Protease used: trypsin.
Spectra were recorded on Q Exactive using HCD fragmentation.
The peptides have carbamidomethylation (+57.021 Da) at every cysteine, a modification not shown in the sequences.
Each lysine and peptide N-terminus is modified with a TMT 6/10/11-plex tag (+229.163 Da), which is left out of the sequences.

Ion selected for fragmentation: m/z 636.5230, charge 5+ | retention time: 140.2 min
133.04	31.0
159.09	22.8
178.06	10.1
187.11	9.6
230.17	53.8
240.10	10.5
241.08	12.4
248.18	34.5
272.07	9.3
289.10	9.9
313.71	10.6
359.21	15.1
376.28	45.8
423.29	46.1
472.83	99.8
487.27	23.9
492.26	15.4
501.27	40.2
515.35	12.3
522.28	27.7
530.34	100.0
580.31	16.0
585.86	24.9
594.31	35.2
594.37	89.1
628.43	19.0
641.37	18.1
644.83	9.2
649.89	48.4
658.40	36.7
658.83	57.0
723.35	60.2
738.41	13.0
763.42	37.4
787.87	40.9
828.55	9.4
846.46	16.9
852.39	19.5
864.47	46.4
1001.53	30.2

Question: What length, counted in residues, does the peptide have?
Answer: Residues: 21.

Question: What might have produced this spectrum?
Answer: EYLQTHWEEEECQQDVSLLRK
Posterior probability: 99%

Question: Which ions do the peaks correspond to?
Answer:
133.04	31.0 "imm C(cam)"
159.09	22.8 "imm W"
178.06	10.1 "none"
187.11	9.6 "internal VS"
230.17	53.8 "tag ion"
240.10	10.5 "none"
241.08	12.4 "none"
248.18	34.5 "none"
272.07	9.3 "none"
289.10	9.9 "internal CQ"
313.71	10.6 "none"
359.21	15.1 "b1"
376.28	45.8 "y1"
423.29	46.1 "y5^2+"
472.83	99.8 "y6^2+"
487.27	23.9 "none"
492.26	15.4 "b6-H2O^2+"
501.27	40.2 "b6^2+"
515.35	12.3 "y2-NH3"
522.28	27.7 "b2"
530.34	100.0 "y7^2+"
580.31	16.0 "none"
585.86	24.9 "y8-NH3^2+"
594.31	35.2 "b7^2+"
594.37	89.1 "y8^2+"
628.43	19.0 "y3-NH3"
641.37	18.1 "none"
644.83	9.2 "none"
649.89	48.4 "y9-NH3^2+"
658.40	36.7 "y9^2+"
658.83	57.0 "b8^2+"
723.35	60.2 "b9^2+"
738.41	13.0 "y10^2+"
763.42	37.4 "b4"
787.87	40.9 "b10^2+"
828.55	9.4 "y5-NH3"
846.46	16.9 "b5-H2O"
852.39	19.5 "b11^2+"
864.47	46.4 "b5"
1001.53	30.2 "b6"

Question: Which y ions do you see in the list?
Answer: y1, y5, y6, y7, y8, y9 and y10.

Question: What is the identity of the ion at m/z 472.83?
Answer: The ion y6^2+ accounts for m/z 472.83: the last 6 residues (VSLLRK), charge 2+.

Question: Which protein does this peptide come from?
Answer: Enolase-phosphatase E1 (ENOPH1, Q9UHY7), residues 41 to 61.

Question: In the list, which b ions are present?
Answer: b1, b2, b4, b5, b6, b7, b8, b9, b10 and b11.